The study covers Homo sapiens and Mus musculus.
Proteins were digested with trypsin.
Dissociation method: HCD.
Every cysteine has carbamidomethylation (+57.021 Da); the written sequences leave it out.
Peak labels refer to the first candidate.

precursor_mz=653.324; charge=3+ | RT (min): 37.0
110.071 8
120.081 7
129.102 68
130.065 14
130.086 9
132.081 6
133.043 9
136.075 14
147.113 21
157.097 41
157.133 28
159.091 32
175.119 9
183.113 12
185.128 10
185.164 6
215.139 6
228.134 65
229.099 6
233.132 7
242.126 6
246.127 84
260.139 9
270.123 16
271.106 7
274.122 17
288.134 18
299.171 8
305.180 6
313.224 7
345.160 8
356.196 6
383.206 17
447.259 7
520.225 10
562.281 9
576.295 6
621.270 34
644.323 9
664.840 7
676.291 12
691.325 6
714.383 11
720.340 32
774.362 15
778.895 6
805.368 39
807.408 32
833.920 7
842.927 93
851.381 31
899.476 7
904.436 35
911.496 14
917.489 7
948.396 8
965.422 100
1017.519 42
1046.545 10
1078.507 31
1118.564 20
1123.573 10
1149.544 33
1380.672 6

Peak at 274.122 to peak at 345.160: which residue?
The gap is 71.038, which matches alanine (A), residue mass 71.037.

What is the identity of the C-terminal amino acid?
Lysine [K].

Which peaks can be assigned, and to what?
129.102 y1-H2O
130.086 y1-NH3
133.043 a1
147.113 y1
246.127 y5++
274.122 b2
305.180 y3
345.160 b3
562.281 y6
664.840 y13++
714.383 y14++
774.362 y8
778.895 y15++
807.408 y16++
833.920 y17-H2O++
842.927 y17++
899.476 y18++

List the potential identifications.
CIAGEVAIVRDPDAGEGTK
Confidence in the match: 99%

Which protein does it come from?
DmX-like protein 2 (DMXL2, Q8TDJ6, Homo sapiens), residues 1374 to 1392 (not unique: other genes encoding it, 1).

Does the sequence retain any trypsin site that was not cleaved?
1 missed: after R10.